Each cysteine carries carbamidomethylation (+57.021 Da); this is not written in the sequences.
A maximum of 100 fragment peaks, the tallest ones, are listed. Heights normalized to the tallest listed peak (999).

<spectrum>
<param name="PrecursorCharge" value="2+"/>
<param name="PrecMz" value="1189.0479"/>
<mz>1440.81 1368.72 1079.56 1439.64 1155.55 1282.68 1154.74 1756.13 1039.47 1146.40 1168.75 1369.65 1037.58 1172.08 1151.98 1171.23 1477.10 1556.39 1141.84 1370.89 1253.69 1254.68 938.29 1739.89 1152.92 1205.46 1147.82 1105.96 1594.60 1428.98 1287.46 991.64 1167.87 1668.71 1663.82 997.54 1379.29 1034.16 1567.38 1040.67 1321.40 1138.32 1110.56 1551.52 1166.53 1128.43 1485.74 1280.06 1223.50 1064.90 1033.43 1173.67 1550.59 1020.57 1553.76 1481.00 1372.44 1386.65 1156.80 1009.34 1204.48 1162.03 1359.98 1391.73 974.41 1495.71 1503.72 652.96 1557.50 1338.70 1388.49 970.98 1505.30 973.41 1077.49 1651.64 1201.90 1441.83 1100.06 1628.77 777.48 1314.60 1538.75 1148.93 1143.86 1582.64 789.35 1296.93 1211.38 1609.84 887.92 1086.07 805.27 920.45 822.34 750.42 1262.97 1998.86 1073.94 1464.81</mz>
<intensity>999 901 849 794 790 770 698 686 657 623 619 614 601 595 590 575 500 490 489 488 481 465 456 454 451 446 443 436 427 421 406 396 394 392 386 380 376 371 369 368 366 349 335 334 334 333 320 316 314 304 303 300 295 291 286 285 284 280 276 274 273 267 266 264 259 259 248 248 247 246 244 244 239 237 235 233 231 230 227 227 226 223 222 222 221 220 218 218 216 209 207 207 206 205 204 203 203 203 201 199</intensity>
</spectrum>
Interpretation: DSSFTTADIADVDFAAM(ox)QLSQK
Probability correct: 0.90
Modified residues: oxidation on M17
Share of listed intensity explained: 20%
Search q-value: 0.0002
Protein's organism: Ceratopteris richardii
Observed mass: 2376.081 Da
Peak labels:
ion	m/z
y6	750.42
b9-H2O or y17²⁺	920.45
b9	938.29
y18²⁺	970.98
b10	1009.34
y9	1039.47
y10	1154.74
b12	1223.50
y11	1253.69
y11 13C	1254.68
b13	1338.70
y12	1368.72
y12 13C	1369.65
y13	1439.64
b14	1485.74
b15-H2O	1538.75
b19-NH3	1998.86

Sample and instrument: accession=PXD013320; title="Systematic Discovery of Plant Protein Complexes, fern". The sample under study is from Ceratopteris richardii. Experimental condition: run type: fraction series; material: frond extract; extract: native extract, size exclusion chromatography. Digestion was done with trypsin. Data were collected on Orbitrap Fusion. Fragment tolerance: 0.5 m/z.